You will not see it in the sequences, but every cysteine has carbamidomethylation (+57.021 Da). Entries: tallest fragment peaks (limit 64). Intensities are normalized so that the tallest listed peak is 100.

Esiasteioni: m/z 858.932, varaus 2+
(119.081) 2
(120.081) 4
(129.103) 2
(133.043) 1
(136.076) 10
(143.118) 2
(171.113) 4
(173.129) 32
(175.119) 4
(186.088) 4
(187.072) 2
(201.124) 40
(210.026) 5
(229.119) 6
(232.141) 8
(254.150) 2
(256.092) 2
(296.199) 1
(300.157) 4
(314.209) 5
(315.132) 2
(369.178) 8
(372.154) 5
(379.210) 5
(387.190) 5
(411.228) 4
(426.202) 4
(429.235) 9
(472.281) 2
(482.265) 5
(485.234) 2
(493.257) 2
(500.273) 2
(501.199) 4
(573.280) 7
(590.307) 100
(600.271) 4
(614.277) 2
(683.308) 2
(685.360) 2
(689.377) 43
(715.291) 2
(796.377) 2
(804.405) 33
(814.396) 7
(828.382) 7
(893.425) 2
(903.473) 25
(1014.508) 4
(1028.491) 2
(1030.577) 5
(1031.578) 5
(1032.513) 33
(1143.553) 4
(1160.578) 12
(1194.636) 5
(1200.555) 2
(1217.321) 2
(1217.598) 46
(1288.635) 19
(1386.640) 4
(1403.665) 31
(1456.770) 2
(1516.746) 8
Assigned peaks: y1 = 175.119 | y2 = 232.141 | y3 = 379.210 | y4 = 493.257 | y5 = 590.307 | y6 = 689.377 | y7 = 804.405 | y8 = 903.473 | y9 = 1032.513 | y10 = 1160.578 | y11 = 1217.598 | y12 = 1288.635 | y13 = 1403.665 | y14 = 1516.746 | b2 = 201.124 | b3 = 314.209 | b4 = 429.235 | b5 = 500.273 | b7 = 685.360 | b8 = 814.396 | b10 = 1028.491 | y5-NH3 = 573.280 | y9-H2O = 1014.508 | y10-NH3 = 1143.553 | y11-NH3 = 1200.555 | y13-NH3 = 1386.640 | b3-H2O = 296.199 | b4-H2O = 411.228 | b5-H2O = 482.265 | b8-H2O = 796.377 | a2 = 173.129 | a5 = 472.281 | internal-GQ = 186.088 | internal-DA = 187.072 | internal-ID = 229.119 | internal-IDA = 300.157 | internal-GQE = 315.132 | internal-DAGQ = 372.154 | internal-DVPN = 426.202 | Imm-F = 120.081
Matches:
- SIIDAGQEVDVPNFGR | 99%
Formula: C74H117N21O26
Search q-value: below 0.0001
Measured neutral mass: 1715.849 Da

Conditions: The protein sample was treated with trypsin for digestion. The mass spectrometer was Q Exactive.